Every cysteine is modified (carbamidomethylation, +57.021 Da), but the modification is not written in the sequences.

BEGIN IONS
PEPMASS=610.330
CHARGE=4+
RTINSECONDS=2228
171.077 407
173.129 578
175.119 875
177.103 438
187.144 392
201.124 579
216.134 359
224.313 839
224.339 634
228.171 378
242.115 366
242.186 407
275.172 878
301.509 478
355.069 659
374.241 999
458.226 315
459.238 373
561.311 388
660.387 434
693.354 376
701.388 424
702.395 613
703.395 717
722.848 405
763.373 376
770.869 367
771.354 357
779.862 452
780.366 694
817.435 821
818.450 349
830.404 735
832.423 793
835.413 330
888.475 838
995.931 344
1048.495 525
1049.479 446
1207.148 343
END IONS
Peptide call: KVSATIAVKDVDDAHATLNDVGAK (prob. 90%)
Mods: none
Chemical formula: C104H176N30O37
Explained intensity: 25%
Cleavages seen: 6 of 23
Residues the ladder does not order: K1-V2, S3-K9, D10-H15, T17-D20, G22-K24
Peak assignments:
  275.172 y3
  374.241 y4
  817.435 y8
  888.475 y9
  770.869 y15++
  228.171 b2
  201.124 y2-NH3
  458.226 int(KDVD)

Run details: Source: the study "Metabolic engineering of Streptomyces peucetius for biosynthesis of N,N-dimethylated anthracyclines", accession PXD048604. The analysed material came from Streptomyces peucetius subsp. caesius. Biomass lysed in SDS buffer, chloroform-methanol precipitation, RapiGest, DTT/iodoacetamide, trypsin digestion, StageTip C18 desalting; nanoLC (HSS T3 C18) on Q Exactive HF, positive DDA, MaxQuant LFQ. Proteins were subjected to digestion with trypsin. Instrument used: Q Exactive HF. Fragmentation used: HCD.